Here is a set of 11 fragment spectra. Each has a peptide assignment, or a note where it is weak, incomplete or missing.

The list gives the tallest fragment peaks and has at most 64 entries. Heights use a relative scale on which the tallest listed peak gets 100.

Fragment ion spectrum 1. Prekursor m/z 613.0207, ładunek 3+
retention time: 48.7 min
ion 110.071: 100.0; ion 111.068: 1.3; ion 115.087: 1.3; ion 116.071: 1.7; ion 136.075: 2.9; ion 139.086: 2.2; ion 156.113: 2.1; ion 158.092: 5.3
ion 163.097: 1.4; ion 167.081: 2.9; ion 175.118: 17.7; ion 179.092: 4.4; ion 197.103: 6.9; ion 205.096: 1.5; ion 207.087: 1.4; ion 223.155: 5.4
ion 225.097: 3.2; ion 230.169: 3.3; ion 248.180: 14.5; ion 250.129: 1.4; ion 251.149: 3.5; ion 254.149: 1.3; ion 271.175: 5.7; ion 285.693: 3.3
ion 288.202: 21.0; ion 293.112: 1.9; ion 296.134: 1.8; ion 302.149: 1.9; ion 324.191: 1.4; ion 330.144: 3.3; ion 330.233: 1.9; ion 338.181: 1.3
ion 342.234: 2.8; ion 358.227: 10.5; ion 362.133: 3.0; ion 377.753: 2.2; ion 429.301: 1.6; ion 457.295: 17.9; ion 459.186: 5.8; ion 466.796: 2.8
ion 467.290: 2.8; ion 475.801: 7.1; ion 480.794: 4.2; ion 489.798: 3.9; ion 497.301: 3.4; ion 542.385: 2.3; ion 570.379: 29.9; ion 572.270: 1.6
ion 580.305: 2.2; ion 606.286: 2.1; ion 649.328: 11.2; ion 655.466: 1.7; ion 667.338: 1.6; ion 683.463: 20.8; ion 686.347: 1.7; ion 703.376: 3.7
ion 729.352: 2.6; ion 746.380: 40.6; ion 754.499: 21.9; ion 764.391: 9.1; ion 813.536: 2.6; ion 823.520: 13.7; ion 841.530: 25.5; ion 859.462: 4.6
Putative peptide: unknown

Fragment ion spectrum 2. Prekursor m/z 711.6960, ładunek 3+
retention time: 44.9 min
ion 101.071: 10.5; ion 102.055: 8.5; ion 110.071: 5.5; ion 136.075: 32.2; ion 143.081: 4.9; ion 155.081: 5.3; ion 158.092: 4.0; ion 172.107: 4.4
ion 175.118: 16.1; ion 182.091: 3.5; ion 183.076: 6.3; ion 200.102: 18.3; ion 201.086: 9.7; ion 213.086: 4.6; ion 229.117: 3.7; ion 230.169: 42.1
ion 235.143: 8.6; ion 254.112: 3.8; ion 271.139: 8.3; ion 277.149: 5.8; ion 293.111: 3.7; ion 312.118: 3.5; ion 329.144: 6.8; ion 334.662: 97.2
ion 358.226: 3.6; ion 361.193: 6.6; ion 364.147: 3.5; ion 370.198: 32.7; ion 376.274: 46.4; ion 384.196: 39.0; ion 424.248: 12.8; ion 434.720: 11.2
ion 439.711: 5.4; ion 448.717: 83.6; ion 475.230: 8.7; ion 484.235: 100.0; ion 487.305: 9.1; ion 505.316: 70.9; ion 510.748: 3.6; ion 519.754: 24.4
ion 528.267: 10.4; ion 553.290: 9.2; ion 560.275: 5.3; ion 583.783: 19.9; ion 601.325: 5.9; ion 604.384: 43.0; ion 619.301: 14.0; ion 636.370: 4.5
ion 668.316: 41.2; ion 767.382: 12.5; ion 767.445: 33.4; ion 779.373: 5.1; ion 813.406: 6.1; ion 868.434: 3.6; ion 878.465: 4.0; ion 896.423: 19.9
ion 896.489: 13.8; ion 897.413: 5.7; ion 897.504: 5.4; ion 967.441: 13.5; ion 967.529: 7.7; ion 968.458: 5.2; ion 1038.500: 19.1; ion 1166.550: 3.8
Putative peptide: (+229.16)-GHQ(+0.98)DVEAAQAEYVEK(+229.16)
Posterior probability: 99%
Modified residues: a TMT 6/10/11-plex tag on the N-terminus, deamidation on Q3 and a TMT 6/10/11-plex tag on K15
Cleavages seen: 13 of 14
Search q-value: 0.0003
Order not fixed by the main ion series: G1-H2
Fragment matches: [(101.071, "imm. Q"), (102.055, "imm. E"), (110.071, "imm. H"), (136.075, "imm. Y"), (143.081, "int. AA"), (172.107, "int. AQ-CO"), (183.076, "int. EA-H2O"), (200.102, "int. AQ"), (201.086, "int. EA"), (229.117, "int. VE"), (230.169, "whole tag"), (271.139, "int. AAQ"), (277.149, "b3++"), (293.111, "int. EY"), (329.144, "int. QAE"), (334.662, "b4++"), (364.147, "int. AEY"), (376.274, "y1"), (384.196, "b5++"), (424.248, "b2"), (439.711, "b6-H2O++"), (448.717, "b6++"), (475.230, "b7-H2O++"), (484.235, "b7++"), (487.305, "y2-H2O"), (505.316, "y2"), (510.748, "b8-H2O++"), (519.754, "b8++"), (553.290, "b3"), (583.783, "b9++"), (604.384, "y3"), (619.301, "b10++"), (668.316, "b4"), (767.382, "b5"), (767.445, "y4"), (868.434, "a6"), (896.423, "b6"), (896.489, "y5"), (967.529, "y6"), (1038.500, "b8"), (1166.550, "b9")]

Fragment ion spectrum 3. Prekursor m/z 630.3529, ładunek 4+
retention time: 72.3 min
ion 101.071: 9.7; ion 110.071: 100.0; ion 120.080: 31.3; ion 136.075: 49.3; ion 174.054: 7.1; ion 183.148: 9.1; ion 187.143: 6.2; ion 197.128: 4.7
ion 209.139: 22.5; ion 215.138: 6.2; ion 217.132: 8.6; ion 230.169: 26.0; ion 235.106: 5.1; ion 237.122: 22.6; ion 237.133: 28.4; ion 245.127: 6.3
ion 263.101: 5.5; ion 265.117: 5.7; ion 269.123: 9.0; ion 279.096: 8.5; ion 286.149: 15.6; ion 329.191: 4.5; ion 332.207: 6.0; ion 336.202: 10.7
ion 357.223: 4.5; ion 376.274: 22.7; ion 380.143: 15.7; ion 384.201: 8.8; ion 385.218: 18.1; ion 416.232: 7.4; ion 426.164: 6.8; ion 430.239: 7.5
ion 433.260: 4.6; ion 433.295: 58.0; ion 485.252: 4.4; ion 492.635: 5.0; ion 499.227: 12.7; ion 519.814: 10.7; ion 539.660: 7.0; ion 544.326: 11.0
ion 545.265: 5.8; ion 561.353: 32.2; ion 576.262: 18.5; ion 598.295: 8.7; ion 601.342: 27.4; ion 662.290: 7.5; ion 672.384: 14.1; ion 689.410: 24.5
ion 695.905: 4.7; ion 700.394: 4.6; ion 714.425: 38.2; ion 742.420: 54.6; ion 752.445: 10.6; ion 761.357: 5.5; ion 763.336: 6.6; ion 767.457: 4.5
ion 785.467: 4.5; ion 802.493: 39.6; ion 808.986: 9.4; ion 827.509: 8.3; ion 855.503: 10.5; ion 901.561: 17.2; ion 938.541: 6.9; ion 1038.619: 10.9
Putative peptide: ERVPFILTYDFVHVIQQGK(+229.16)
Posterior probability: 99%
Modified residues: a TMT 6/10/11-plex tag on K19
Cleavages seen: 12 of 18
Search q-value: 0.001
Order not fixed by the main ion series: E1-R2, P4-I6, T8-Y9, D10-V12
Fragment matches: [(101.071, "imm. Q"), (110.071, "imm. H"), (120.080, "imm. F"), (136.075, "imm. Y"), (187.143, "int. LT-CO"), (197.128, "int. VP"), (209.139, "int. VH-CO"), (215.138, "int. LT"), (217.132, "int. PF-CO"), (230.169, "whole tag"), (235.106, "int. DF-CO"), (237.122, "int. TY-CO"), (237.133, "int. VH"), (245.127, "int. PF"), (263.101, "int. DF"), (265.117, "int. TY"), (269.123, "b2-NH3"), (279.096, "int. YD"), (286.149, "b2"), (336.202, "int. VHV"), (357.223, "a3"), (376.274, "y1"), (380.143, "int. TYD"), (384.201, "int. FVH"), (385.218, "b3"), (426.164, "int. YDF"), (433.295, "y2"), (499.227, "int. DFVH"), (519.814, "y7++"), (544.326, "y3-NH3"), (561.353, "y3"), (672.384, "y4-NH3"), (689.410, "y4"), (700.394, "y10++"), (714.425, "a6"), (742.420, "b6"), (785.467, "y5-NH3"), (802.493, "y5"), (827.509, "a7"), (855.503, "b7"), (901.561, "y6"), (938.541, "b8-H2O"), (1038.619, "y7")]

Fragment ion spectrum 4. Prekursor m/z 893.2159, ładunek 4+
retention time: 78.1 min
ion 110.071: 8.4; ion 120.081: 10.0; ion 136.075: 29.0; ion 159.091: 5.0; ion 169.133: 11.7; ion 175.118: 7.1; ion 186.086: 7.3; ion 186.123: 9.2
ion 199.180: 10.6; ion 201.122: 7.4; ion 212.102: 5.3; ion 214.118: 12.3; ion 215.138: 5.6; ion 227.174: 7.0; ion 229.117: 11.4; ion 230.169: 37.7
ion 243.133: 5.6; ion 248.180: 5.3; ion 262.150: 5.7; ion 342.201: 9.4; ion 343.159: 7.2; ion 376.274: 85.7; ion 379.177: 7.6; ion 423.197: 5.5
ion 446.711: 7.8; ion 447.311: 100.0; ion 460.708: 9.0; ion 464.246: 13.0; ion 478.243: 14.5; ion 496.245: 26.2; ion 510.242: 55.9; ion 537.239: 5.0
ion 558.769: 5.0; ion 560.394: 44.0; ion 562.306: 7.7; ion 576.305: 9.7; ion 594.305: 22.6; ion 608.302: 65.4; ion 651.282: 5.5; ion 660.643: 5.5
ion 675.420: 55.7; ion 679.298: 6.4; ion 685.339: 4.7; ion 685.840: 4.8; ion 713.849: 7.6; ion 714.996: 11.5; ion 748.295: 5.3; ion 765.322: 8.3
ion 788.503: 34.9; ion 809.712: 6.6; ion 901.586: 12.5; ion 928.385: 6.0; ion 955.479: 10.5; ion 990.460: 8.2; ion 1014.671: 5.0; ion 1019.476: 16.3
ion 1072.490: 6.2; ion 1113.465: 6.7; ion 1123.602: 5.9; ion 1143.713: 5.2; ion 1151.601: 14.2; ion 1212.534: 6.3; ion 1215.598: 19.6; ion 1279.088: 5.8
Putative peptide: (+229.16)-M(+15.99)ADH(+57.02)YVPVPGGPNNNNYANVELILDIAK(+229.16)
Posterior probability: 70%
Other contenders: (+229.16)-M(+15.99)AD(+57.02)HYVPVPGGPNNNNYANVELILDIAK(+229.16) (5%); something unlisted (25%)
Fragment matches (top candidate): [(110.071, "imm. H"), (136.075, "imm. Y"), (186.086, "int. AN"), (186.123, "int. NV-CO"), (199.180, "int. LI-CO"), (201.122, "int. VE-CO"), (212.102, "int. PN"), (214.118, "int. NV"), (215.138, "int. EL-CO"), (227.174, "int. LI"), (229.117, "int. VE"), (230.169, "whole tag"), (243.133, "int. EL"), (342.201, "int. VEL"), (343.159, "int. NVE"), (376.274, "y1"), (379.177, "b4++"), (423.197, "int. PGGPN"), (447.311, "y2"), (460.708, "b5++"), (510.242, "b6++"), (537.239, "int. PGGPNN"), (558.769, "b7++"), (560.394, "y3"), (608.302, "b8++"), (675.420, "y4"), (685.339, "b10++"), (685.840, "b10++ M+1"), (713.849, "b11++"), (788.503, "y5"), (901.586, "y6"), (955.479, "b6-CH4SO"), (990.460, "b16++"), (1014.671, "y7"), (1019.476, "b6"), (1143.713, "y8"), (1151.601, "b8-CH4SO"), (1215.598, "b8")]

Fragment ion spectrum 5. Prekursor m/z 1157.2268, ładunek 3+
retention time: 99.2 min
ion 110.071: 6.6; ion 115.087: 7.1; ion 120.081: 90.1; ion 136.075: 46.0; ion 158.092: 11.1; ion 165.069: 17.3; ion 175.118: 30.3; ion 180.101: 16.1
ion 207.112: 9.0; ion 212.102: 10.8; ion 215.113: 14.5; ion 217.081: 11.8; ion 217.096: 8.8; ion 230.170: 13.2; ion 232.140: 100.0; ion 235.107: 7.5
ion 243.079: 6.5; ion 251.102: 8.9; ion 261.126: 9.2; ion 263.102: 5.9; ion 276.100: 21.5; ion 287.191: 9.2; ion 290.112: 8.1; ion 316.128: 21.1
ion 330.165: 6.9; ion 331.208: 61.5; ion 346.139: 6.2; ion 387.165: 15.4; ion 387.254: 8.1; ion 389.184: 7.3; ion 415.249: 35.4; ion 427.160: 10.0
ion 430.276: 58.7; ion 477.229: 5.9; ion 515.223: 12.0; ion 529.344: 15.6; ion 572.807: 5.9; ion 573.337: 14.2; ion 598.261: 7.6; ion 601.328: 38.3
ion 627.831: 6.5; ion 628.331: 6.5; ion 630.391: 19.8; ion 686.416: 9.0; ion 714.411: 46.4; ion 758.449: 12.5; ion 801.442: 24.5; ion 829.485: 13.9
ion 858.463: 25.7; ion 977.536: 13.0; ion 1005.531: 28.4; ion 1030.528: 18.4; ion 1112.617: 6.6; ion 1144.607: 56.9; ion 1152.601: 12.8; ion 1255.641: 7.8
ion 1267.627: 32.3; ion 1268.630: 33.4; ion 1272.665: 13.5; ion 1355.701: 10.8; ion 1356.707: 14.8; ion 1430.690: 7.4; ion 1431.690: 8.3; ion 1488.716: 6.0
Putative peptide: (+229.16)-GQWLSGFFDYGSFSEIM(+15.99)QPW(+31.99)AQTVVVGR
Posterior probability: 90%
Modified residues: a TMT 6/10/11-plex tag on the N-terminus, oxidation on M17 and dioxidation on W20
Cleavages seen: 20 of 27
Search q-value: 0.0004
Order not fixed by the main ion series: G11-M17, P19-W20
Fragment matches: [(120.081, "imm. F"), (136.075, "imm. Y"), (158.092, "y1-NH3"), (175.118, "y1"), (207.112, "int. SF-CO"), (215.113, "y2-NH3"), (217.081, "int. SE"), (217.096, "int. SF-H2O"), (230.170, "whole tag"), (232.140, "y2"), (235.107, "int. SF"), (261.126, "int. IM(+15.99)"), (263.102, "int. FD"), (276.100, "int. M(+15.99)Q"), (287.191, "b1"), (290.112, "int. W(+31.99)A"), (316.128, "int. PW(+31.99)"), (330.165, "int. SEI"), (331.208, "y3"), (387.165, "int. PW(+31.99)A"), (387.254, "a2"), (389.184, "int. IM(+15.99)Q"), (415.249, "b2"), (430.276, "y4"), (477.229, "int. FSEI"), (515.223, "int. QPW(+31.99)A"), (529.344, "y5"), (572.807, "y10++"), (573.337, "a3"), (601.328, "b3"), (627.831, "y11-H2O++"), (628.331, "y11-H2O++ M+1"), (630.391, "y6"), (686.416, "a4"), (714.411, "b4"), (758.449, "y7"), (801.442, "b5"), (829.485, "y8"), (858.463, "b6"), (977.536, "a7"), (1005.531, "b7"), (1030.528, "y9-NH3"), (1144.607, "y10"), (1152.601, "b8"), (1255.641, "y11-NH3"), (1267.627, "b9"), (1268.630, "b9 M+1"), (1272.665, "y11"), (1355.701, "y12-CH4SO"), (1356.707, "y12-CH4SO M+1"), (1430.690, "b10"), (1431.690, "b10 M+1")]

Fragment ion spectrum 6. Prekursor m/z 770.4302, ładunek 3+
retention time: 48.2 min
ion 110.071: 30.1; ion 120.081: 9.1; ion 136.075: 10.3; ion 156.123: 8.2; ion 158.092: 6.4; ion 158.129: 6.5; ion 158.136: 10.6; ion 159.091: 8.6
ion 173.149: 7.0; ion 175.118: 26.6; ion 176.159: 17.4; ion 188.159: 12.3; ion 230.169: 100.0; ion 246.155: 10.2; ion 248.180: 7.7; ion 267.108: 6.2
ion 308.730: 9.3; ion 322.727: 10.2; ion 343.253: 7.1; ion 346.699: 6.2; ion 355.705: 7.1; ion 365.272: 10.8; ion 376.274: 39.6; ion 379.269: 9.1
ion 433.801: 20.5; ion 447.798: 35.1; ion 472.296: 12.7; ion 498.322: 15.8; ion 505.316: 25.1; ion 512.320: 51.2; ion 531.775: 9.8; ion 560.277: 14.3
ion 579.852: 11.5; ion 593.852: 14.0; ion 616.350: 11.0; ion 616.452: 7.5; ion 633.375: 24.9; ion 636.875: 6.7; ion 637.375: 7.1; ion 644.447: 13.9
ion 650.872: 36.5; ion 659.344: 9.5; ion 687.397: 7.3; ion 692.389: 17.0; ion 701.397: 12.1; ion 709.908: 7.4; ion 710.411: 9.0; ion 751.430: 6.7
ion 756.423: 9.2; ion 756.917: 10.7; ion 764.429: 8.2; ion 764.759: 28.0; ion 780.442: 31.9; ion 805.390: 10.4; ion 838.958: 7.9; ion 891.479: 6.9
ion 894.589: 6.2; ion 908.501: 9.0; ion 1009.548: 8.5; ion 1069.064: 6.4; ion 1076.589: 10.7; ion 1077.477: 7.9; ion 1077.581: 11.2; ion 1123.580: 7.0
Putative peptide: (+229.16)-K(+229.16)LH(+57.02)EYNTQFQEK(+229.16)
Posterior probability: 70%
Other contenders: something unlisted (30%)
Fragment matches: [(110.071, "imm. H"), (120.081, "imm. F"), (136.075, "imm. Y"), (230.169, "whole tag"), (376.274, "y1"), (447.798, "b3++"), (505.316, "y2"), (512.320, "b4++"), (593.852, "b5++"), (616.350, "y3-NH3"), (633.375, "y3"), (650.872, "b6++"), (692.389, "b7-H2O++"), (701.397, "b7++"), (756.423, "b8-H2O++"), (756.917, "b8-NH3++"), (764.429, "parent-H2O+++"), (764.759, "parent-NH3+++"), (780.442, "y4"), (805.390, "y10++"), (838.958, "b9++"), (891.479, "y5-NH3"), (894.589, "b3"), (908.501, "y5"), (1009.548, "y6"), (1123.580, "y7")]

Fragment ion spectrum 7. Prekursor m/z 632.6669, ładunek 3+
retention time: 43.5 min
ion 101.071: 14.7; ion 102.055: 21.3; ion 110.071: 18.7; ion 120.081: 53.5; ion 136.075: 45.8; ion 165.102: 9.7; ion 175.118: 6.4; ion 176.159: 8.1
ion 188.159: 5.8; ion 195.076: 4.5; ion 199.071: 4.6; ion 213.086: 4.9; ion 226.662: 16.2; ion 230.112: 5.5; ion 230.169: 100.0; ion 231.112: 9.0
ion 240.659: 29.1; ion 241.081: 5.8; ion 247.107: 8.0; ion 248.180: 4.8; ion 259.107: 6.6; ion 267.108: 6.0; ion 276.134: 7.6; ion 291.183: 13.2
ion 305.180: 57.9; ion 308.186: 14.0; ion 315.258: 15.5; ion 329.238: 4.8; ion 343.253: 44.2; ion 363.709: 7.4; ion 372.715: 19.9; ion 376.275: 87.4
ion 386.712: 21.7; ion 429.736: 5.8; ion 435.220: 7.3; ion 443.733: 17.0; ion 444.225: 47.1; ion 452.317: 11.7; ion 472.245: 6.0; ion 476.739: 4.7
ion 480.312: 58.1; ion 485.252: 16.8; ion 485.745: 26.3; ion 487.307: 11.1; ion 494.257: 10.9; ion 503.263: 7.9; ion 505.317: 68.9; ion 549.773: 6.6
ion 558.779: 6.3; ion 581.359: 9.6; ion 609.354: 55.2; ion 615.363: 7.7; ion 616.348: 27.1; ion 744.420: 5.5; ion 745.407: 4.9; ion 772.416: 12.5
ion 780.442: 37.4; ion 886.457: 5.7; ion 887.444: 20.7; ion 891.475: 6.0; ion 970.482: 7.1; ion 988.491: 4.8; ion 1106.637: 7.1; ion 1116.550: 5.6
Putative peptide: (+229.16)-LHEYN(+0.98)TQFQEK(+229.16)
Posterior probability: 95%
Modified residues: a TMT 6/10/11-plex tag on the N-terminus, deamidation on N5 and a TMT 6/10/11-plex tag on K11
Cleavages seen: 9 of 10
Order not fixed by the main ion series: F8-Q9
Fragment matches: [(101.071, "imm. Q"), (102.055, "imm. E"), (110.071, "imm. H"), (120.081, "imm. F"), (136.075, "imm. Y"), (230.112, "int. TQ"), (230.169, "whole tag"), (240.659, "b2++"), (267.108, "int. HE"), (276.134, "int. QF"), (305.180, "b3++"), (308.186, "y3-H2O++"), (315.258, "a1"), (343.253, "b1"), (376.275, "y1"), (386.712, "b4++"), (435.220, "b5-H2O++"), (444.225, "b5++"), (452.317, "a2"), (480.312, "b2"), (485.745, "b6-H2O++"), (487.307, "y2-H2O"), (505.317, "y2"), (549.773, "b7-H2O++"), (558.779, "b7++"), (581.359, "a3"), (609.354, "b3"), (615.363, "y3-H2O"), (616.348, "y3-NH3"), (744.420, "a4"), (772.416, "b4"), (780.442, "y4"), (887.444, "b5"), (891.475, "y5-NH3"), (970.482, "b6-H2O"), (988.491, "b6"), (1116.550, "b7")]

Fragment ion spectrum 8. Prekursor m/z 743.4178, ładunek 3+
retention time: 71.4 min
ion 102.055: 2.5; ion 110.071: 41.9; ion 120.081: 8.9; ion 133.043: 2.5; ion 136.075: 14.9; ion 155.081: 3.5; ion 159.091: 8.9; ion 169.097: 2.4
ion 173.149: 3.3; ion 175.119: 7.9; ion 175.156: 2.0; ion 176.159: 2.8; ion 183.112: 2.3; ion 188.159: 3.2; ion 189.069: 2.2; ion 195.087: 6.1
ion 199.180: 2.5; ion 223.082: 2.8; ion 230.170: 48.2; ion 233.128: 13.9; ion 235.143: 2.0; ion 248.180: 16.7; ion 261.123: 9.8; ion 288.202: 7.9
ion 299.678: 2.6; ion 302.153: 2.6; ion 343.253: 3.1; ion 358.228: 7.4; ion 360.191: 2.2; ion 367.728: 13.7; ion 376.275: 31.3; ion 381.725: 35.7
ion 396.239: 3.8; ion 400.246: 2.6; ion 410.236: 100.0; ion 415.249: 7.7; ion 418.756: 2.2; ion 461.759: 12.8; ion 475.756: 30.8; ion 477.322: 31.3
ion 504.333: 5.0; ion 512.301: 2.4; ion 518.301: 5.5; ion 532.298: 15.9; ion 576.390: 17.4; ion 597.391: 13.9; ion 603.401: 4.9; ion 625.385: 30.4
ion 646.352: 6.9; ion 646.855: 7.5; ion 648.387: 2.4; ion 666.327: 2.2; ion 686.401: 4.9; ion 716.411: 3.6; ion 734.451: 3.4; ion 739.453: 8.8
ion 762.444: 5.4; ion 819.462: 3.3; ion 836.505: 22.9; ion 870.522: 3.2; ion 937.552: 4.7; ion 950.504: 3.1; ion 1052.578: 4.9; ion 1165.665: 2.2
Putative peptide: (+229.16)-QGPLHGMLIN(+0.98)TPYVTK(+229.16)
Posterior probability: 99%
Modified residues: a TMT 6/10/11-plex tag on the N-terminus, deamidation on N10 and a TMT 6/10/11-plex tag on K16
Cleavages seen: 15 of 15
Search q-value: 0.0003
Order not fixed by the main ion series: none
Fragment matches: [(110.071, "imm. H"), (136.075, "imm. Y"), (155.081, "int. GP"), (189.069, "int. GM"), (195.087, "int. HG"), (230.170, "whole tag"), (233.128, "int. PY-CO"), (261.123, "int. PY"), (302.153, "int. GML"), (358.228, "b1"), (360.191, "int. PYV"), (376.275, "y1"), (381.725, "b5++"), (410.236, "b6++"), (415.249, "b2"), (418.756, "y5++"), (475.756, "b7++"), (477.322, "y2"), (512.301, "b3"), (532.298, "b8++"), (576.390, "y3"), (597.391, "a4"), (625.385, "b4"), (646.352, "b10++"), (646.855, "b10++ M+1"), (734.451, "a5"), (739.453, "y4"), (762.444, "b5"), (819.462, "b6"), (836.505, "y5"), (937.552, "y6"), (950.504, "b7"), (1052.578, "y7"), (1165.665, "y8")]

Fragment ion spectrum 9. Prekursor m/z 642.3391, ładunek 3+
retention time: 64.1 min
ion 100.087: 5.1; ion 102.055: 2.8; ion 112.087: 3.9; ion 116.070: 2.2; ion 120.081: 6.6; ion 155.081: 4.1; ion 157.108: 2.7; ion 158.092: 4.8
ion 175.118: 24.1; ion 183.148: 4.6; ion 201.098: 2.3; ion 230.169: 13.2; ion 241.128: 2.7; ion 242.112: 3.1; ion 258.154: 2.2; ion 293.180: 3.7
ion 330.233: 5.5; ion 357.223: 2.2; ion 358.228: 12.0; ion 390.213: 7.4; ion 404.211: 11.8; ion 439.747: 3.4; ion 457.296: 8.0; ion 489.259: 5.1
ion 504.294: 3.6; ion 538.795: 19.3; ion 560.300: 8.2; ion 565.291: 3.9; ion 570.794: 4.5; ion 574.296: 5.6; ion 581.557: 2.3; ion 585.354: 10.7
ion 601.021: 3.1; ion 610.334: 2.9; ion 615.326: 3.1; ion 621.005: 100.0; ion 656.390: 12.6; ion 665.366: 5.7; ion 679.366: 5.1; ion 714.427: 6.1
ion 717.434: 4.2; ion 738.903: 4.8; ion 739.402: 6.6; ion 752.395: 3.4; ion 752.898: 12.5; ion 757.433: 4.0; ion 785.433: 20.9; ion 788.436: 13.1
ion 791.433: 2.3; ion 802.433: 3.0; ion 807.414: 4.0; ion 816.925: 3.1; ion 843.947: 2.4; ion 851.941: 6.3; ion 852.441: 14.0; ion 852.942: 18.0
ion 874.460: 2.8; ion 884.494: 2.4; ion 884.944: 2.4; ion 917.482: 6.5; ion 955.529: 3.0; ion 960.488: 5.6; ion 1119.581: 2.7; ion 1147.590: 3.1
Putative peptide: no confident match

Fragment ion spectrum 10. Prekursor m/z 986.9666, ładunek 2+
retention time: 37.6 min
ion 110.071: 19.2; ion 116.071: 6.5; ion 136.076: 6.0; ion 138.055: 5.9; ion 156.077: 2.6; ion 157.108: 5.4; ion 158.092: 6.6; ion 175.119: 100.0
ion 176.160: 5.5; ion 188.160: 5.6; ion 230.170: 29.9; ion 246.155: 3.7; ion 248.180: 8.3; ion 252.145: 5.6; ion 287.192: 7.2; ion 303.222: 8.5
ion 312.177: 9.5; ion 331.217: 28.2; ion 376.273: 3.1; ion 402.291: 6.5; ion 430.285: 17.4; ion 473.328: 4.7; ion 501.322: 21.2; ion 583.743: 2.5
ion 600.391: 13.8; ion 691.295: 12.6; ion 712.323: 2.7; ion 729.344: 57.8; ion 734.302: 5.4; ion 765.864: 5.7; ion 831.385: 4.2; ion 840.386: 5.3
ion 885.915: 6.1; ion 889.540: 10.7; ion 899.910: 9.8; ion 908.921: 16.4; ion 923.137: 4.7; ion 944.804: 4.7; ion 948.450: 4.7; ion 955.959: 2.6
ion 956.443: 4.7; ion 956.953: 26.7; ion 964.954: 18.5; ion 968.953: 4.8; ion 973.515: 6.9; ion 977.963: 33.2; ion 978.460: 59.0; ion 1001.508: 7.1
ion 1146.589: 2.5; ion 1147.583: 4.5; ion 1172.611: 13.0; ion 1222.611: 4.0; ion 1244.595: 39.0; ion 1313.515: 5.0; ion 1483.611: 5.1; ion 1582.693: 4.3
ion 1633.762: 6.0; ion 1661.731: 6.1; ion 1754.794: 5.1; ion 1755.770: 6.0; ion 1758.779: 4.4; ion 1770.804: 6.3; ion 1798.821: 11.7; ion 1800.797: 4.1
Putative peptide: (+229.16)-TVAVYSEQDTGQMHR plus a sodium ion in place of a proton (+21.982 Da), site not determined
Posterior probability: 90%
Fragment matches: [(110.071, "imm. H"), (136.076, "imm. Y"), (157.108, "y1-H2O"), (158.092, "y1-NH3"), (175.119, "y1"), (230.170, "whole tag"), (303.222, "a1"), (312.177, "y2"), (331.217, "b1"), (402.291, "a2"), (430.285, "b2"), (473.328, "a3"), (501.322, "b3"), (600.391, "b4"), (712.323, "y6-NH3"), (729.344, "y6"), (899.910, "b14++"), (973.515, "a7"), (977.963, "parent-H2O++"), (978.460, "parent-NH3++"), (1001.508, "b7"), (1244.595, "b9"), (1798.821, "b14")]

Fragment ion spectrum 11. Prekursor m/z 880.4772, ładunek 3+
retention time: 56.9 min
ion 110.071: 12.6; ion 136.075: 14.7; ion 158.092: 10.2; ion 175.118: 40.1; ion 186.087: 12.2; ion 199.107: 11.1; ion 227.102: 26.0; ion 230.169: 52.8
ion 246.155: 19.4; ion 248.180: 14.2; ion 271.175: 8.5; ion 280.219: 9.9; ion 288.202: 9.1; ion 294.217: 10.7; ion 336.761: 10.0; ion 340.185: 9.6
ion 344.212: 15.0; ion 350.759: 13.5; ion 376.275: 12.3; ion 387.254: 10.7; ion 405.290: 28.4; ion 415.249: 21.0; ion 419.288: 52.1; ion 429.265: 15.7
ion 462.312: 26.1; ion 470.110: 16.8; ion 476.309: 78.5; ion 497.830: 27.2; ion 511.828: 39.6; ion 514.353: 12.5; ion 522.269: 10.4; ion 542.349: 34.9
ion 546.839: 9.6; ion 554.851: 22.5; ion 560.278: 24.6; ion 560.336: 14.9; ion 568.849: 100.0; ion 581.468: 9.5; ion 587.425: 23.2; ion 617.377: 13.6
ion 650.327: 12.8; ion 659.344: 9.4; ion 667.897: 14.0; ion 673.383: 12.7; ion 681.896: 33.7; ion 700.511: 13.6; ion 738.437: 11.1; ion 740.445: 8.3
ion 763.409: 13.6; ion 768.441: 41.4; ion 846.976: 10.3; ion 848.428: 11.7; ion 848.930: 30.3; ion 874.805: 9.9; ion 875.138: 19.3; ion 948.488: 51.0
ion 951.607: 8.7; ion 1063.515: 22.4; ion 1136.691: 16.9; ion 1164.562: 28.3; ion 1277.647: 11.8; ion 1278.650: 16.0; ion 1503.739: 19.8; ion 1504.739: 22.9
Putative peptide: (+229.16)-K(+229.16)IHNANPELTDGQIQAM(+31.99)LR
Posterior probability: 85%
Other contenders: something unlisted (15%)
Modified residues: a TMT 6/10/11-plex tag on the N-terminus, a TMT 6/10/11-plex tag on K1 and dioxidation on M17
Cleavages seen: 16 of 18
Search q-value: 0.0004
Order not fixed by the main ion series: G12-Q13, A16-M17
Fragment matches: [(110.071, "imm. H"), (158.092, "y1-NH3"), (175.118, "y1"), (186.087, "int. NA"), (199.107, "int. PE-CO"), (227.102, "int. PE"), (230.169, "whole tag"), (271.175, "y2-NH3"), (288.202, "y2"), (294.217, "b1++"), (340.185, "int. PEL"), (350.759, "b2++"), (419.288, "b3++"), (476.309, "b4++"), (511.828, "b5++"), (522.269, "y4"), (560.336, "b6-NH3++"), (568.849, "b6++"), (587.425, "b1"), (617.377, "b7++"), (650.327, "y5"), (673.383, "b8-NH3++"), (681.896, "b8++"), (700.511, "b2"), (738.437, "b9++"), (763.409, "y6"), (874.805, "parent-NH3+++"), (875.138, "parent-NH3+++ M+1"), (948.488, "y8"), (951.607, "b4"), (1063.515, "y9"), (1136.691, "b6"), (1164.562, "y10"), (1277.647, "y11"), (1278.650, "y11 M+1"), (1503.739, "y13"), (1504.739, "y13 M+1")]

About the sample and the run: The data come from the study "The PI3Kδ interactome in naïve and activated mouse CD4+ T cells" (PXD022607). Species of origin: Mus musculus. Conditions of this sample: material: CD4+ T cell blasts; extract: streptavidin affinity purification; mixed: p110δ-AviTag vs control pull-down, unstimulated vs TCR-stimulated. The sample was digested using trypsin. The instrument was Q Exactive Plus, and the fragmentation method was HCD.